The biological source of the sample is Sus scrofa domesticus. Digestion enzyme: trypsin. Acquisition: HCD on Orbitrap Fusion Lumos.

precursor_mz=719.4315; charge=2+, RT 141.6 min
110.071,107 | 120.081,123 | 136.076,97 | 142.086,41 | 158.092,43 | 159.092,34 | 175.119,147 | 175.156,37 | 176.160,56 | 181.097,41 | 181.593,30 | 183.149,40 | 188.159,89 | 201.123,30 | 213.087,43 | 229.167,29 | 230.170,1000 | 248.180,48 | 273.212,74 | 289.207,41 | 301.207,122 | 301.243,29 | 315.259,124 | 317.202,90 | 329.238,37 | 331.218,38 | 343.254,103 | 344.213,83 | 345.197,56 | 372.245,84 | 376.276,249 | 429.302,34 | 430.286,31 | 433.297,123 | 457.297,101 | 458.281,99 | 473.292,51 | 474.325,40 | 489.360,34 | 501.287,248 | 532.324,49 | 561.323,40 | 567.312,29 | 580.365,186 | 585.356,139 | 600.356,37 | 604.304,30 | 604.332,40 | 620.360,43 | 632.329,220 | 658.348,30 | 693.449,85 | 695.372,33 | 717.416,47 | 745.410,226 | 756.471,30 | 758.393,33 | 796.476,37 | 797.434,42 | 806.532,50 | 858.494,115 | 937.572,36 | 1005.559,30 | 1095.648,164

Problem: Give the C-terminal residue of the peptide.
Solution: Lysine, K.

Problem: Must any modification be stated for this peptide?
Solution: Yes, it carries a TMT 6/10/11-plex tag on the N-terminus and a TMT 6/10/11-plex tag on K9.

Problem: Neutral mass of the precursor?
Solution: Applying (m/z − 1.00728) × 2 yields 1436.848 Da.

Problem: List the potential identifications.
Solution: (tmt)-AAEMLIFGK(tmt) (high)

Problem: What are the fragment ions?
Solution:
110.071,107 [?] | 120.081,123 [Imm-F] | 136.076,97 [?] | 142.086,41 [?] | 158.092,43 [?] | 159.092,34 [?] | 175.119,147 [?] | 175.156,37 [?] | 176.160,56 [?] | 181.097,41 [?] | 181.593,30 [?] | 183.149,40 [?] | 188.159,89 [?] | 201.123,30 [?] | 213.087,43 [?] | 229.167,29 [?] | 230.170,1000 [cleaved tag] | 248.180,48 [?] | 273.212,74 [a1] | 289.207,41 [?] | 301.207,122 [b1] | 301.243,29 [?] | 315.259,124 [?] | 317.202,90 [?] | 329.238,37 [?] | 331.218,38 [?] | 343.254,103 [?] | 344.213,83 [?] | 345.197,56 [?] | 372.245,84 [b2] | 376.276,249 [y1] | 429.302,34 [?] | 430.286,31 [?] | 433.297,123 [y2] | 457.297,101 [?] | 458.281,99 [?] | 473.292,51 [a3] | 474.325,40 [?] | 489.360,34 [?] | 501.287,248 [b3] | 532.324,49 [?] | 561.323,40 [?] | 567.312,29 [?] | 580.365,186 [y3] | 585.356,139 [?] | 600.356,37 [?] | 604.304,30 [?] | 604.332,40 [a4] | 620.360,43 [?] | 632.329,220 [b4] | 658.348,30 [?] | 693.449,85 [y4] | 695.372,33 [?] | 717.416,47 [a5] | 745.410,226 [b5] | 756.471,30 [?] | 758.393,33 [?] | 796.476,37 [?] | 797.434,42 [?] | 806.532,50 [y5] | 858.494,115 [b6] | 937.572,36 [y6] | 1005.559,30 [b7] | 1095.648,164 [?]

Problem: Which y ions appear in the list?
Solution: y1, y2, y3, y4, y5 and y6.

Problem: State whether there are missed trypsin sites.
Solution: No missed sites.